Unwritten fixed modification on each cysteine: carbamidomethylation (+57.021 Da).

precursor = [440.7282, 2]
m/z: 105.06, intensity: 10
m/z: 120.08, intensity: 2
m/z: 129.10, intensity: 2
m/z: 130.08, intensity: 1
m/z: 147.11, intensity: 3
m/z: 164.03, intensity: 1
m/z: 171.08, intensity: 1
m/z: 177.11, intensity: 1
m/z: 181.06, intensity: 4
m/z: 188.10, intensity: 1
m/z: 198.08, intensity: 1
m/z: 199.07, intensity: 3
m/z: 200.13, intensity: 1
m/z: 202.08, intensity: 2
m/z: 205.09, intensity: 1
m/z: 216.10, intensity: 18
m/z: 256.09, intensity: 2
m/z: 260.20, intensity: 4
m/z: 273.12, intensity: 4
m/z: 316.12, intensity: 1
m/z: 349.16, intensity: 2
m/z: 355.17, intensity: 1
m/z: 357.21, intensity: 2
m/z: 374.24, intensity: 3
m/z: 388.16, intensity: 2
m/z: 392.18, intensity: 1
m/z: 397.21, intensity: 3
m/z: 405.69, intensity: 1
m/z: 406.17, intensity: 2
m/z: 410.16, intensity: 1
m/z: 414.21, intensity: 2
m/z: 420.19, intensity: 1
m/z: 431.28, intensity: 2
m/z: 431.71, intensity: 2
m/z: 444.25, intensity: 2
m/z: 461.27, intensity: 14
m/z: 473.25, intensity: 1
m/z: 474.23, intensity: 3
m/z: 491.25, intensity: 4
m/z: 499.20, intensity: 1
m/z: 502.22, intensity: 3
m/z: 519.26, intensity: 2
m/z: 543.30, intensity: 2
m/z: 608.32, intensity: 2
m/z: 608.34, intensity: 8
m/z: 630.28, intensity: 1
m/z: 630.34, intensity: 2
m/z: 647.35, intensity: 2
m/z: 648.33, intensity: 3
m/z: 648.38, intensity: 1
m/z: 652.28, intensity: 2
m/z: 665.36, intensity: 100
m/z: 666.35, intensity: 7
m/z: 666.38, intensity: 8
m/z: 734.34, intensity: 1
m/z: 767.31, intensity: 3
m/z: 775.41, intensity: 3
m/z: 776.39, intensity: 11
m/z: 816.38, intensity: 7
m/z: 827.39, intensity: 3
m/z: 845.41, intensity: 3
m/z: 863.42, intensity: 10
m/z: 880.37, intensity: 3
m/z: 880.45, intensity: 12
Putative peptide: SQGFSNLK [99%]
PTMs: none
Molecular formula: C38H61N11O13
Error: -3.6 ppm
Cleavages seen: 7 of 7
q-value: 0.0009
Neutral mass: 879.442 Da
Assignments: 120.08: imm(F) | 129.10: y1-H2O | 147.11: y1 | 188.10: a2 | 198.08: b2-H2O | 199.07: b2-NH3 | 216.10: b2 | 256.09: b3-NH3 | 260.20: y2 | 273.12: b3 | 357.21: y3-NH3 | 374.24: y3 | 397.21: y7++ | 420.19: b4 | 444.25: y4-NH3 | 461.27: y4 | 608.34: y5 | 647.35: y6-H2O | 648.33: y6-NH3 | 665.36: y6 | 734.34: b7 | 775.41: y7-H2O | 776.39: y7-NH3 | 880.45: precursor

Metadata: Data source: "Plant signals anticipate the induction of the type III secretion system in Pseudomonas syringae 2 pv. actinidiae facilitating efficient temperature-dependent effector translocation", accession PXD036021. organism=Pseudomonas syringae. The protein sample was treated with trypsin for digestion. MS instrument: TripleTOF 5600.